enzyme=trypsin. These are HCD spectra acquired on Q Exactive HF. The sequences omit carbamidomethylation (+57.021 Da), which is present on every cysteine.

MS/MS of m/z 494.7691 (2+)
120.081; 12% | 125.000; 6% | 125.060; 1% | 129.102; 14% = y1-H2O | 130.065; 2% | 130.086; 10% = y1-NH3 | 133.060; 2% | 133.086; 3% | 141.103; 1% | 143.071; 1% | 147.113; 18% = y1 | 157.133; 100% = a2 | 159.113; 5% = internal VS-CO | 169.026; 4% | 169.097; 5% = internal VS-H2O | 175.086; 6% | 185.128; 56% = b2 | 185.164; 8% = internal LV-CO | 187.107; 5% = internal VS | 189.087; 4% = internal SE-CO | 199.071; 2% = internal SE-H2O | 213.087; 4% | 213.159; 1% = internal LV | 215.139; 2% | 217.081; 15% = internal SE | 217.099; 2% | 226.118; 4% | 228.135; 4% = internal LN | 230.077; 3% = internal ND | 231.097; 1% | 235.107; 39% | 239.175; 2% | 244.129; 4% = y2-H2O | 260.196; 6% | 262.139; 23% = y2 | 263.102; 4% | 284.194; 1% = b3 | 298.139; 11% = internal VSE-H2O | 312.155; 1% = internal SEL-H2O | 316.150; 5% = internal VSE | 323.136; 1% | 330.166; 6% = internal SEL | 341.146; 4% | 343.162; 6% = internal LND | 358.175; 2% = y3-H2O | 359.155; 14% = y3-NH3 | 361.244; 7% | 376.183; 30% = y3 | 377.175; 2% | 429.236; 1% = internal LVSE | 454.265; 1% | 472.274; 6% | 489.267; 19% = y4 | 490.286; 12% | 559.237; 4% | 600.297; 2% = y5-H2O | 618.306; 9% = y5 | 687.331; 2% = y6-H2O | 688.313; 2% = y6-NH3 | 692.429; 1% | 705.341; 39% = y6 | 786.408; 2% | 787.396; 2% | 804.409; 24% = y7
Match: ALVSELNDK
Posterior probability: 0.99
Also possible: n/a
Mods: none | Elemental formula: C42H73N11O16 | Mass error: -0.0 ppm | Bonds covered: 7 of 8 | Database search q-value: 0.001 | Cleavage: one end was not made by the enzyme